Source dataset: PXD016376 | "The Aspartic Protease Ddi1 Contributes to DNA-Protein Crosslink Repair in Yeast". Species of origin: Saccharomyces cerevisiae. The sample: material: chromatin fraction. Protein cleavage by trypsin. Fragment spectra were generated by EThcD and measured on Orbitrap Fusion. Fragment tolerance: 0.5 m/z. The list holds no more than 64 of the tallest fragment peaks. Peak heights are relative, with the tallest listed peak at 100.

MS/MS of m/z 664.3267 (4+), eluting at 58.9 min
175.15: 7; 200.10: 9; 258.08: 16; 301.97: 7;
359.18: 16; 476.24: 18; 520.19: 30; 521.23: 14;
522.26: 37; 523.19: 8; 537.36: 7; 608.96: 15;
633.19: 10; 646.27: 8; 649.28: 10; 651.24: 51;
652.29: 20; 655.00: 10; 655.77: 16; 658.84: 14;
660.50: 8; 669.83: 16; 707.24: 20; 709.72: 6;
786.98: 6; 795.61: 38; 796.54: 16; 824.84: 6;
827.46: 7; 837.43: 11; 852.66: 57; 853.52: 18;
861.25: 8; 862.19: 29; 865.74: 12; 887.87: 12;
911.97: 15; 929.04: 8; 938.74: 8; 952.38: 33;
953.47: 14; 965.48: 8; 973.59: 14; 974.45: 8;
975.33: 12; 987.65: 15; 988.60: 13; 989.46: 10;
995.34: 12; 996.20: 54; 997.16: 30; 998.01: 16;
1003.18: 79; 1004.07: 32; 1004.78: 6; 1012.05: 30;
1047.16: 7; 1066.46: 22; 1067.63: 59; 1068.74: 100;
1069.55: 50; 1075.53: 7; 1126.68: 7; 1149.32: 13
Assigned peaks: 175.15 -> y1 | 258.08 -> z2 | 359.18 -> c3 | 520.19 -> z4 | 522.26 -> c4 | 633.19 -> z5 | 649.28 -> y5 | 651.24 -> c5 | 795.61 -> z13^2 | 837.43 -> c7 | 852.66 -> z14^2 | 911.97 -> c15^2 | 938.74 -> z16^2 | 952.38 -> c8 | 1003.18 -> z17^2 | 1012.05 -> c17^2 | 1066.46 -> c9 | 1067.63 -> z18^2 | 1068.74 -> c18^2 | 1075.53 -> y18^2 | 1149.32 -> z19^2
Best candidate: RQGYEEGDNLLYHETSILDFVR
Match confidence: confident, 99%
PTMs: none
Precursor error: +0.2 ppm
Explained intensity: 51%
Protein: 27S pre-rRNA (guanosine(2922)-2'-O)-methyltransferase (SPB1, P25582)
Location: 243-264
Species: Saccharomyces cerevisiae